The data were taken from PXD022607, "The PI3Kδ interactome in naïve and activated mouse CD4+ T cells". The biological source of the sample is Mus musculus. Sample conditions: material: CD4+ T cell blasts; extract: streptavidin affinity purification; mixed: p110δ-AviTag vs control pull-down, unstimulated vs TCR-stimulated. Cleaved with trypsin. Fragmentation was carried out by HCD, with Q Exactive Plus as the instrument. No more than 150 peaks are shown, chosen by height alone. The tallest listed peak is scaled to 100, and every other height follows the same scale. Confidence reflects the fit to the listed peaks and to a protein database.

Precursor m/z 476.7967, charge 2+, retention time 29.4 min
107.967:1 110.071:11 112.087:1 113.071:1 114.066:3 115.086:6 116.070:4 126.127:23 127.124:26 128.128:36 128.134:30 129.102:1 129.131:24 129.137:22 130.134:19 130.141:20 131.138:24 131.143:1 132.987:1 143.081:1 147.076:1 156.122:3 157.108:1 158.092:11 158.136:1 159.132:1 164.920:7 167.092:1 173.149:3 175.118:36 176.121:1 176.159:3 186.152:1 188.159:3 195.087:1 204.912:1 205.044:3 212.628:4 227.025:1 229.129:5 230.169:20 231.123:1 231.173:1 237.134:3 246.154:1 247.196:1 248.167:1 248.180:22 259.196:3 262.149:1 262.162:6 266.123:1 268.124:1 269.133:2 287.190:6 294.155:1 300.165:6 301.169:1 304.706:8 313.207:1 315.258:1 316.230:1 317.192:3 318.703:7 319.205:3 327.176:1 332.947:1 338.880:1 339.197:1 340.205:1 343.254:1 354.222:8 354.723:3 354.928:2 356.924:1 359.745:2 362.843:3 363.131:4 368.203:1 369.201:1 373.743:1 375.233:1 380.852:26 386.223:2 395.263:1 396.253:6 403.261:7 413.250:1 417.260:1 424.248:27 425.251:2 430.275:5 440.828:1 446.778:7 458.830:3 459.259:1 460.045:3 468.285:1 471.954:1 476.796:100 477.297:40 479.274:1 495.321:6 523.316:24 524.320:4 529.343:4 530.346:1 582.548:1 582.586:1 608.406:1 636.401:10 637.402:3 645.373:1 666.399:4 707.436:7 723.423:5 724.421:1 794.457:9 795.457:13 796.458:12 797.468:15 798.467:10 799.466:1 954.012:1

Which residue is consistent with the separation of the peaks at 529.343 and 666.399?
Observed 137.056, residue mass 137.059, matched to histidine (H).

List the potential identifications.
[TMT6plex]-GHVIAAR [secure]

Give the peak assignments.
476.796 -> precursor^2+; 477.297 -> precursor^2+ isotope; 128.128 -> tag reporter; 175.118 -> y1; 128.134 -> tag reporter; 424.248 -> b2; 127.124 -> tag reporter; 131.138 -> tag reporter; 129.131 -> tag reporter; 523.316 -> b3; 126.127 -> tag reporter; 129.137 -> tag reporter; 230.169 -> intact tag; 130.141 -> tag reporter; 130.134 -> tag reporter; 158.092 -> y1-NH3; 110.071 -> immonium H; 636.401 -> b4; 354.222 -> b5^2+; 707.436 -> b5; 318.703 -> b4^2+; 495.321 -> a3; 115.086 -> int AA-CO; 396.253 -> a2; 300.165 -> y3-NH3; 287.190 -> b1; 229.129 -> y2-NH3; 430.275 -> y4; 524.320 -> b3 isotope; 529.343 -> y5; 666.399 -> y6; 637.402 -> b4 isotope; 259.196 -> a1; 354.723 -> b5^2+ isotope; 317.192 -> y3; 319.205 -> b4^2+ isotope; 237.134 -> int HV; 425.251 -> b2 isotope; 530.346 -> y5 isotope; 176.121 -> y1 isotope; 246.154 -> y2; 608.406 -> a4; 112.087 -> immonium R-NH3; 468.285 -> precursor-NH3^2+; 231.173 -> intact tag isotope; 157.108 -> y1-H2O; 131.143 -> tag reporter; 413.250 -> y4-NH3; 301.169 -> y3-NH3 isotope; 143.081 -> int AA